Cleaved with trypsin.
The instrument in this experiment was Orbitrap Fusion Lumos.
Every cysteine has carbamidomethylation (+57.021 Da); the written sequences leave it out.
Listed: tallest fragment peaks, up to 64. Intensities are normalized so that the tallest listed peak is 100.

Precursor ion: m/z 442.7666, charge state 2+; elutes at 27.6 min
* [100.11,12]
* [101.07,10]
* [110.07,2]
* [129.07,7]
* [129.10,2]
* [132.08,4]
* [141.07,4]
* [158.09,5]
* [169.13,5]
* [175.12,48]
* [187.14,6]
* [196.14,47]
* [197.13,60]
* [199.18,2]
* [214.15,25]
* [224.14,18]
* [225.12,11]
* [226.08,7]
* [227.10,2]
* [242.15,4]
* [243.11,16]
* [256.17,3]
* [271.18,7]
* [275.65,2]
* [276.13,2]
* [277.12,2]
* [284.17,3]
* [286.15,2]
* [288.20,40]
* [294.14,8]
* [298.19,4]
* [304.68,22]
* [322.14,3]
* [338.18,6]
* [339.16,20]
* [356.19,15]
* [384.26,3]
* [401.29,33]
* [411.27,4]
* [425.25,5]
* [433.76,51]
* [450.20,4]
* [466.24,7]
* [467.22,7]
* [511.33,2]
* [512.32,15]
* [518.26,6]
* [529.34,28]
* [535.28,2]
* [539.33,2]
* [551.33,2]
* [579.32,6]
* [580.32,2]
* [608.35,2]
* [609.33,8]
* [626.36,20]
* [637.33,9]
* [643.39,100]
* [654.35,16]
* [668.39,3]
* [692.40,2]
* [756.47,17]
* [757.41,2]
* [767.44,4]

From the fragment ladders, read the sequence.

Precursor neutral mass is 883.519 Da (m/z 442.7666, charge state 2+).

Start at 19.018 (water plus a proton) and follow the y series from the C-terminus:
y1 175.12: +156.10 = R
y2 288.20: +113.08 = L/I
y3 401.29: +113.09 = L/I
y4 529.34: +128.05 = Q
y5 643.39: +114.05 = N
y6 756.47: +113.08 = L/I
Going from the last y ion to the whole peptide (MH+): 128.06 = Q

b fragments, read from the N-terminus, starting with one proton (1.007):
b2 242.15: +241.14 = tentatively L/I + Q, order unknown
b3 356.19: +114.04 = N

The match is the peptide QLNQLLR. Its calculated mass is 883.524 Da. The steps do not tell L from I, so the letters chosen there are not shown by the ladders.

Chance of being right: 0.99
Fragment matches: y1 (175.12), y2 (288.20), y3 (401.29), y4 (529.34), y5 (643.39), y6 (756.47), b2 (242.15), b3 (356.19), y1-NH3 (158.09), y2-NH3 (271.18), y3-NH3 (384.26), y4-H2O (511.33), y4-NH3 (512.32), y5-NH3 (626.36), b2-H2O (224.14), b2-NH3 (225.12), b3-H2O (338.18), b3-NH3 (339.16), b4-H2O (466.24), b4-NH3 (467.22), b5-H2O (579.32), b6-H2O (692.40), a1 (101.07), a2 (214.15), precursor-H2O^2 (433.76), internal NQ (243.11)